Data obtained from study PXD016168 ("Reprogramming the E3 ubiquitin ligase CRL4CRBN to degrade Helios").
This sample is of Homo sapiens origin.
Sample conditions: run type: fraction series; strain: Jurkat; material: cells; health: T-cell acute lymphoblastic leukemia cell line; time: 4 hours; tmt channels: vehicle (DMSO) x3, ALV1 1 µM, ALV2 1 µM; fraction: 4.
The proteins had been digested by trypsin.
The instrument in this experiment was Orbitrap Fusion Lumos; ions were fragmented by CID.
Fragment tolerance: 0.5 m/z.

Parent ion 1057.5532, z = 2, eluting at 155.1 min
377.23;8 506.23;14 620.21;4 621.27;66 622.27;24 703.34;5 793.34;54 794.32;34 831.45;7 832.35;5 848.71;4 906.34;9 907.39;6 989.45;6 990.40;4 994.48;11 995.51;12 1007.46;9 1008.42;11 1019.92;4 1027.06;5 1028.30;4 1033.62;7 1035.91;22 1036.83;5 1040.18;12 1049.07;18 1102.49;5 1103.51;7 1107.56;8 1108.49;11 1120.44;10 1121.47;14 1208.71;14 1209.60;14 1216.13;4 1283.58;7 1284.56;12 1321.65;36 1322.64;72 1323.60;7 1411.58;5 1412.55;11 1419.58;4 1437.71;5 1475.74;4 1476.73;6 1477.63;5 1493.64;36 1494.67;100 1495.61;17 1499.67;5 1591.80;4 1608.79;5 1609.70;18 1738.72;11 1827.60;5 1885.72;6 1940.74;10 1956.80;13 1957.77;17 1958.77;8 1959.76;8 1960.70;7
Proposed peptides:
1. (+229.16)-FQ(+0.98)DGDLTLYQSNTILR, probability 98%
Modified residues: a TMT 6/10/11-plex tag on the N-terminus and deamidation on Q2 | Calculated monoisotopic mass: 2113.0894 Da | Error: +1.1 ppm | Bond coverage: 9 of 15 | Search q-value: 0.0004 | Measured neutral mass: 2113.092 Da
Assigned peaks: 377.23 b1 | 506.23 b2 | 621.27 b3 | 622.27 b3 13C | 703.34 y6 | 793.34 b5 | 794.32 b5 13C | 831.45 y7 | 906.34 b6 | 907.39 b6 13C | 989.45 b7-H2O | 994.48 y8 | 1007.46 b7 | 1102.49 b8-H2O | 1103.51 b8-NH3 | 1107.56 y9 | 1120.44 b8 | 1208.71 y10 | 1283.58 b9 | 1321.65 y11 | 1411.58 b10 | 1475.74 y13-H2O | 1476.73 y13-NH3 | 1477.63 y13-NH3 13C | 1493.64 y13 | 1591.80 y14-NH3 | 1608.79 y14